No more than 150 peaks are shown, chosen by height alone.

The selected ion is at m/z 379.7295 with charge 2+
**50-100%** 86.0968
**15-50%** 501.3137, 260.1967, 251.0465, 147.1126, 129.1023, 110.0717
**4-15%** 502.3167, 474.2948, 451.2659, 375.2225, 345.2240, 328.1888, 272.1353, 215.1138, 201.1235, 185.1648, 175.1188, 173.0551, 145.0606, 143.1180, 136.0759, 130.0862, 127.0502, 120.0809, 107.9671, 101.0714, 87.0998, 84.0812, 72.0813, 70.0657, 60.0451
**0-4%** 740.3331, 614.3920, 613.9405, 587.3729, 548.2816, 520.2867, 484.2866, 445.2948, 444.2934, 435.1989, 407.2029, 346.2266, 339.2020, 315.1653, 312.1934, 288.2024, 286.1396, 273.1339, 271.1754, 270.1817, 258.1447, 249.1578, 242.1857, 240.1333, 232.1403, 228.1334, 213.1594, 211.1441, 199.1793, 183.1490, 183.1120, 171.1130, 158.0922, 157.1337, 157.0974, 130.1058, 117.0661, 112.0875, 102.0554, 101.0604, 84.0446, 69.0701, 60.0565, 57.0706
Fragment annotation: 86.0968 [imm. L/I], 501.3137 [y(5)], 129.1023 [int. GV-CO], 127.0502 [b(2)-H2O], 175.1188 [y(1)], 145.0606 [b(2)], 345.2240 [y(3)], 72.0813 [imm. V], 502.3167 [y(5)+i], 185.1648 [int. VI-CO], 143.1180 [int. GL-CO], 215.1138 [y(2)-NH3], 87.0998 [imm. L/I+i], 60.0451 [a(1)], 232.1403 [y(2)], 258.1447 [b(3)], 240.1333 [b(3)-H2O], 158.0922 [y(1)-NH3], 444.2934 [y(4)], 117.0661 [a(2)], 171.1130 [int. GL], 614.3920 [y(6)], 346.2266 [y(3)+i], 157.0974 [int. GV], 315.1653 [b(4)], 270.1817 [int. LGV], 213.1594 [int. VI], 112.0875 [imm. R-NH3], 445.2948 [y(4)+i], 484.2866 [y(5)-NH3], 228.1334 [int. GLG], 130.1058 [int. GV-CO+i]
Candidates, best first:
- SGLGVIGR (confidence 99%)
Modified residues: none | Error: -0.3 ppm | Bonds covered: 6 of 7 | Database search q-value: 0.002 | Species: Homo sapiens | Measured neutral mass: 757.444 Da | Termini: one end was not made by the enzyme

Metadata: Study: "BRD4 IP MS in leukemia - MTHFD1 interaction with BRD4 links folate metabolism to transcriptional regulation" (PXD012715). Derived from Homo sapiens. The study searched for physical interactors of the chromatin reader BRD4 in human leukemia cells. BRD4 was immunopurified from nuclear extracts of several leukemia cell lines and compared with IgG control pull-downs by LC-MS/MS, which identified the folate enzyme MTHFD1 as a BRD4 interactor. Sample conditions: material: nuclear extract of leukemia cells; treatment: anti-BRD4 pull-down; extract: BRD4 immunopurification, on-bead digest. Cleaved with trypsin. Fragmentation was carried out by HCD, with Q Exactive as the instrument.